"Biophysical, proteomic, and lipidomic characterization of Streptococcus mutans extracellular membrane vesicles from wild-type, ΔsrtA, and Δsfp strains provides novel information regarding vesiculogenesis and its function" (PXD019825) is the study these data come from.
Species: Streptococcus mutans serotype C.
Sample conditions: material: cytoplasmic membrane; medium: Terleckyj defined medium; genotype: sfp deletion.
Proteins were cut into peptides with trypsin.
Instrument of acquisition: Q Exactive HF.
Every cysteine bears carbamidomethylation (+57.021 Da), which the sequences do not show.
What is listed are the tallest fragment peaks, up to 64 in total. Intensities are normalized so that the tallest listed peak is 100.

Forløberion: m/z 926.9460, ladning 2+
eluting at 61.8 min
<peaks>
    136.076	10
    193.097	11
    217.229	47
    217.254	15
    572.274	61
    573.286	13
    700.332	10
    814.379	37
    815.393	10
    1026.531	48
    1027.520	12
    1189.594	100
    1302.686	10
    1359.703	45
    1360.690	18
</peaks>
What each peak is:
136.076 → imm. Y
193.097 → a2
572.274 → y5
700.332 → y6
814.379 → y7
1026.531 → y9
1189.594 → y10
1302.686 → y11
1359.703 → y12
Proposed peptide: GYDSAGIYVINQPENGR, fairly high
Formula: C80H121N23O28 | Precursor error: +1.2 ppm | Intensity explained: 74% | Backbone bonds with an ion: 7 of 16 | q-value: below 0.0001 | Residues the ladder does not order: G1-A5, V9-I10, P13-R17